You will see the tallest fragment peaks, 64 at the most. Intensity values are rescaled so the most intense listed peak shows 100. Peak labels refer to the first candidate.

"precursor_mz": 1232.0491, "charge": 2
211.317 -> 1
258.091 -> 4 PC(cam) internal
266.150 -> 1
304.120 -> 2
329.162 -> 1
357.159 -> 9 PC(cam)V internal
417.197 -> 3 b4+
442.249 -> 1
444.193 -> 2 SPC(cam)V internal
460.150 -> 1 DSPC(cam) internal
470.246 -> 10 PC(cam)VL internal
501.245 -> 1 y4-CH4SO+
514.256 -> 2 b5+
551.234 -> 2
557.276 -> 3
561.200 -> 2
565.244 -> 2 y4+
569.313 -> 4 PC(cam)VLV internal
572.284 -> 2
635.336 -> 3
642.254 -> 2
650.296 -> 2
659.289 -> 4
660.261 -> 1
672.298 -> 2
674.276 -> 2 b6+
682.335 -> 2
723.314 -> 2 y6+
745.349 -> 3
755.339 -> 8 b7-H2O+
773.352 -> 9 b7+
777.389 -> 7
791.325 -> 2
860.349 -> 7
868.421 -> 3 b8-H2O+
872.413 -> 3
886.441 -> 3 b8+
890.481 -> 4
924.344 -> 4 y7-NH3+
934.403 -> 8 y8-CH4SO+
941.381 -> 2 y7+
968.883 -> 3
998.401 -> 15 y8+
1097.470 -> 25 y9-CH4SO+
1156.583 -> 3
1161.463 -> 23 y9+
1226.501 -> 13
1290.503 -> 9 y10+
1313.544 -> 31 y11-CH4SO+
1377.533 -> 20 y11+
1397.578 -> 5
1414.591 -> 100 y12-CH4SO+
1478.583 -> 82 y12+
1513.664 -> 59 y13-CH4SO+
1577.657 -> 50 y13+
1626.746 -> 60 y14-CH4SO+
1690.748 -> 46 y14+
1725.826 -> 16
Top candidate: ITDSPC(cam)VLVTSEYGW(diox)SANM(ox)ER [highly likely]
Modifications: carbamidomethylation on C6, dioxidation on W15 and oxidation on M19 | Monoisotopic mass: 2462.0730 Da | Bonds covered: 13 of 20 | Organism: Toxoplasma gondii | Precursor neutral mass: 2462.084 Da

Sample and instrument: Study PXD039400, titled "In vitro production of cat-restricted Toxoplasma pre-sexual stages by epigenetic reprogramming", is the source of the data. The study's record names Homo sapiens and Toxoplasma gondii RH. Conditions of this sample: strain: RH AP2XII-1 mAID / AP2XI-2 mAID; material: infected human foreskin fibroblast cells; genotype: AP2XII-1 and AP2XI-2 conditional double knockdown (auxin-inducible degron); treatment: indole-3-acetic acid (AP2 depletion); time: 48 h; medium: DMEM with 10% fetal bovine serum. Protease used: trypsin. Acquired on Q Exactive HF.